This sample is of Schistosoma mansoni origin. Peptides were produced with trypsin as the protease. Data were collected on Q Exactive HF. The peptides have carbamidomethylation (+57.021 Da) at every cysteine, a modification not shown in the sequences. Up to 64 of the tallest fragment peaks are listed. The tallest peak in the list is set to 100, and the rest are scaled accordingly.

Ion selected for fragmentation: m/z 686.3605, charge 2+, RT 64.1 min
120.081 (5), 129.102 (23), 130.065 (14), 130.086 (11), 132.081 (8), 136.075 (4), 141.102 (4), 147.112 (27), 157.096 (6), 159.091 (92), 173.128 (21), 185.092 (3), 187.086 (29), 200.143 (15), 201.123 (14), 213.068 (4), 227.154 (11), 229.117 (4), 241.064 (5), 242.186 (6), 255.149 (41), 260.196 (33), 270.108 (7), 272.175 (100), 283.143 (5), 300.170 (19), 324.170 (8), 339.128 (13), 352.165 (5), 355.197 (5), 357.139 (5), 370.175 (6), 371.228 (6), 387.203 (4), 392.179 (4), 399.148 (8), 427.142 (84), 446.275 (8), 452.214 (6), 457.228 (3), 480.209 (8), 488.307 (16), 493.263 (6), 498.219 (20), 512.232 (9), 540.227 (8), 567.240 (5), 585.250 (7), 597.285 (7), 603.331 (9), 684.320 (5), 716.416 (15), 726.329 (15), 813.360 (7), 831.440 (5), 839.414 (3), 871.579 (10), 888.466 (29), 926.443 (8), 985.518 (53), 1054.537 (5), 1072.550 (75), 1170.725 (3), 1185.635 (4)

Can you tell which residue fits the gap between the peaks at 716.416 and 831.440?
Peak-to-peak difference 115.024; matches aspartate (D), residue mass 115.027.

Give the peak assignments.
147.11 y1 +K, 260.20 y2 +I, 488.31 y4 +VE, 603.33 y5 +D, 716.42 y6 +L, 831.44 y7 +D, 888.47 y8 +G, 985.52 y9 +P, 493.26 y9(2+), 1072.55 y10 +S, 1185.64 y11 +I, 300.17 b2 +WI, 387.20 b3 +S, 129.10 y1-H2O, 130.09 y1-NH3, 242.19 y2-H2O, 371.23 y3-H2O, 1054.54 y10-H2O, 272.18 a2, 157.10 internal SP-CO, 173.13 internal IS-CO, 185.09 internal SP, 201.12 internal IS, 229.12 internal DL, 270.11 internal PGD, 355.20 internal ISPG, 357.14 internal SPGD, 457.23 internal LDVE, 498.22 internal PGDLD, 597.29 internal PGDLDV, 159.09 W immonium

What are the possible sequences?
WISPGDLDVEIK
Match confidence: almost certain, 99%
Could also be: -

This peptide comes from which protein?
phosphoenolpyruvate carboxykinase (GTP) (Q9XYR4), residues 118 to 129; the same sequence is also encoded elsewhere (other genes: 1).

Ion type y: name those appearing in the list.
y1, y2, y4, y5, y6, y7, y8, y9, y10 and y11.

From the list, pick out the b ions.
b2 and b3.